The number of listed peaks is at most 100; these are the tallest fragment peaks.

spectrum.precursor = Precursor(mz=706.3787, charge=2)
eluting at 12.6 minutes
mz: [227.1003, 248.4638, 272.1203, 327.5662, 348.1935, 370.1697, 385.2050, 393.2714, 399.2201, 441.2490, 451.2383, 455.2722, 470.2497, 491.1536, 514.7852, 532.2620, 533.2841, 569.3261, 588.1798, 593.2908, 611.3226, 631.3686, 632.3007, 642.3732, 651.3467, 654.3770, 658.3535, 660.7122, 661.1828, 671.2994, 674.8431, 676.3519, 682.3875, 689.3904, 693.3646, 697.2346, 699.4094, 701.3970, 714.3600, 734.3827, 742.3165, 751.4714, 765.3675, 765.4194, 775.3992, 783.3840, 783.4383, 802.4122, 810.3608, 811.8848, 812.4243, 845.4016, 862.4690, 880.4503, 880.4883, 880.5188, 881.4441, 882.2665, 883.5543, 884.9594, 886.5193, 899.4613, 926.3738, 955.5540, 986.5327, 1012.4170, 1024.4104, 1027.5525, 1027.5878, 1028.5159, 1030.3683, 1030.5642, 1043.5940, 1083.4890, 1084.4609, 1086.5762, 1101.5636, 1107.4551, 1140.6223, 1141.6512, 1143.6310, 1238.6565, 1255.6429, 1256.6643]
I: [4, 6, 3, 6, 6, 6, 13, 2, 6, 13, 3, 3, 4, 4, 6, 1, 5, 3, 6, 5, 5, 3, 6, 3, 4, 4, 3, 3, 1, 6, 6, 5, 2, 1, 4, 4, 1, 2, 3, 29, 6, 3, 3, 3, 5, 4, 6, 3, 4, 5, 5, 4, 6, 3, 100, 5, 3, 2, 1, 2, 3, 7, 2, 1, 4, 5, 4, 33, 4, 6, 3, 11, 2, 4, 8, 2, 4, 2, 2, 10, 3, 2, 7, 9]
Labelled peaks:
* 682.3875 = y6
* 783.4383 = y7 +T
* 880.4883 = y8 +P
* 1027.5525 = y9 +F
* 1140.6223 = y10 +L
* 272.1203 = b2 +[Carbamidomethyl]-VD
* 385.2050 = b3 +L
* 845.4016 = b7
* 765.4194 = y7-H2O
* 862.4690 = y8-H2O
* 1238.6565 = y11-NH3
* 611.3226 = b5-H2O
* 399.2201 = internal DIGL
Proposed sequence: [Carbamidomethyl]-VDLFPTDIGLHK
Match confidence: 70%

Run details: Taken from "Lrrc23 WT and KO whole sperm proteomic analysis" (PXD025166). organism=Mus musculus. Sperm lysed in 6 M urea, methanol-chloroform precipitation, Rapigest, DTT reduction, iodoacetamide alkylation, in-solution trypsin digestion, C18 tip cleanup; nanoLC C18 18-min gradient on timsTOF Pro, positive mode. Protein cleavage by trypsin. Spectrometer: timsTOF Pro.